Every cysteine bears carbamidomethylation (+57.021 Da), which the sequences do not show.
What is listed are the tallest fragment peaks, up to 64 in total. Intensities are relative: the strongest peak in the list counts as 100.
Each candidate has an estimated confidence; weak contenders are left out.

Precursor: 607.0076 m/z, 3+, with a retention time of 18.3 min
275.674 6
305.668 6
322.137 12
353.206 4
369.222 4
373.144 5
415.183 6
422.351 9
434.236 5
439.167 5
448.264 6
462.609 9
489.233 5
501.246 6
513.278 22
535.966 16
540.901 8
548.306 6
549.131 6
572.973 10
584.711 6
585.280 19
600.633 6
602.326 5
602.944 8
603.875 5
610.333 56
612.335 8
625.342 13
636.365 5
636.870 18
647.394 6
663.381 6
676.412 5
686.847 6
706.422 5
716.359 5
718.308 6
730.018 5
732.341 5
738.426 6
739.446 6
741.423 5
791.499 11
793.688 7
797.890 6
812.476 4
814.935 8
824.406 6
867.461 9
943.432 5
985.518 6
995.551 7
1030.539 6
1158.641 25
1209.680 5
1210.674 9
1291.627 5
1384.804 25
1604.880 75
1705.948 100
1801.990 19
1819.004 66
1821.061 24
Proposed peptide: ITGYIIKYEKPGSPPR
Confidence in the match: 0.99
Modifications: none
Elemental formula: C85H135N21O23
Calculated monoisotopic mass: 1818.0040 Da
Precursor mass error: -1.6 ppm
Intensity explained: 54%
Backbone bonds with an ion: 11 of 15
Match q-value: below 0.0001
Measured neutral mass: 1818.001 Da
Stretches of unproven order: G3-Y4, G12-S13, P14-R16
Fragment assignments: 369.222: y3+ +PPR, 513.278: y5+ +GS, 610.333: y6+ +P, 305.668: y6++, 738.426: y7+ +K, 867.461: y8+ +E, 434.236: y8++, 1030.539: y9+ +Y, 1158.641: y10+ +K, 636.365: y11++ +I, 1384.804: y12+ +I, 1604.880: y14+ +GY, 1705.948: y15+ +T, 548.306: b5+, 1209.680: b10+, 1819.004: p+, 322.137: int. TGY

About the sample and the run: The material is from Homo sapiens. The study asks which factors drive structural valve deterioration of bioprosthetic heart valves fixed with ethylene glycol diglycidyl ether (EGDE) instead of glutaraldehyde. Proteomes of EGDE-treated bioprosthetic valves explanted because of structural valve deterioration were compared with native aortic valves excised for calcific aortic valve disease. For digestion, trypsin was used. MS instrument: maXis.